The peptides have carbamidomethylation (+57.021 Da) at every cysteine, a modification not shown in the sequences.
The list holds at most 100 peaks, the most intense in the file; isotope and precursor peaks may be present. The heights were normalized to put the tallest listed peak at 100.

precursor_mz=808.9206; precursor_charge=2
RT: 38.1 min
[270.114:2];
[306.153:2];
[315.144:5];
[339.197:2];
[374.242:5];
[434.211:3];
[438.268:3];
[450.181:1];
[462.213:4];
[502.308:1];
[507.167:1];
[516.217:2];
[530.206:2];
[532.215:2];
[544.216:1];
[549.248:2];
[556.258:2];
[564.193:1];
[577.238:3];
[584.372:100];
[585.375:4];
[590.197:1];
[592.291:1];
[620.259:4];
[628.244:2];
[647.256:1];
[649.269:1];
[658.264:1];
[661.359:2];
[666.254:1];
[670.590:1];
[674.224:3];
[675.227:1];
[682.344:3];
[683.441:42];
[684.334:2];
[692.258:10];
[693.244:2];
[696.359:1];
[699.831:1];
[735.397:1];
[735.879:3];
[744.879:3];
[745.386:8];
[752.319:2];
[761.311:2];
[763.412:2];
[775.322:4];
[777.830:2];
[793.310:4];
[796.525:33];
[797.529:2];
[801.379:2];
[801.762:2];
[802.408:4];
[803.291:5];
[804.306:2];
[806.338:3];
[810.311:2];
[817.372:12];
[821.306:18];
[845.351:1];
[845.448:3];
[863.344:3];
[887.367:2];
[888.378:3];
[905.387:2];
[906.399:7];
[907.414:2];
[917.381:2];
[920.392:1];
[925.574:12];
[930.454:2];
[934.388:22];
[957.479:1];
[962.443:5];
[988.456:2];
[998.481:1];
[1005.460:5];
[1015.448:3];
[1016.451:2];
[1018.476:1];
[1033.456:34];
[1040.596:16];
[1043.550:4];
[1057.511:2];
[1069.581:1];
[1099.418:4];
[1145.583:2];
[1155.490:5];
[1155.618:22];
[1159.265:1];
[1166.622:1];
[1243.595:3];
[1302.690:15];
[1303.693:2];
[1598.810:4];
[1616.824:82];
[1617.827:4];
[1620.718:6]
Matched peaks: [(374.24, "y_3 +QVK"), (584.37, "y_5 +PI"), (683.44, "y_6 +V"), (796.53, "y_7 +I"), (925.57, "y_8 +E"), (1040.60, "y_9 +D"), (1155.62, "y_10 +D"), (1302.69, "y_11 +F"), (744.88, "y_12^2 +W"), (315.14, "b_3 +AGW"), (462.21, "b_4 +F"), (577.24, "b_5 +D"), (692.26, "b_6 +D"), (821.31, "b_7 +E"), (934.39, "b_8 +I"), (1033.46, "b_9 +V"), (1243.60, "b_11 +PI"), (735.88, "y_12-H2O^2"), (803.29, "b_7-H2O"), (1015.45, "b_9-H2O"), (793.31, "a_7"), (906.40, "a_8"), (1005.46, "a_9"), (1616.82, "precursor"), (438.27, "internal-VPIQ"), (507.17, "internal-FDDE"), (585.38, "y_5 iso1"), (797.53, "y_7 iso1"), (1016.45, "b_9-H2O iso1"), (1303.69, "y_11 iso1"), (1617.83, "precursor iso1")]
Peptide: AGWFDDEIVPIQVK
P(correct): 99%
Mods: none
Elemental formula: C76H113N17O22
Mass error: +1.3 ppm
Backbone bonds with an ion: 9 of 13
Residues the ladder does not order: A1-G2, P10-I11, Q12-K14

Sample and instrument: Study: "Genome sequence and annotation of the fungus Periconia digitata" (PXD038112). The sample under study is from Periconia digitata. Experimental condition: strain: Y3 (CNCM I-4278); material: mycelium. The digestion used trypsin. Instrument used: timsTOF Pro.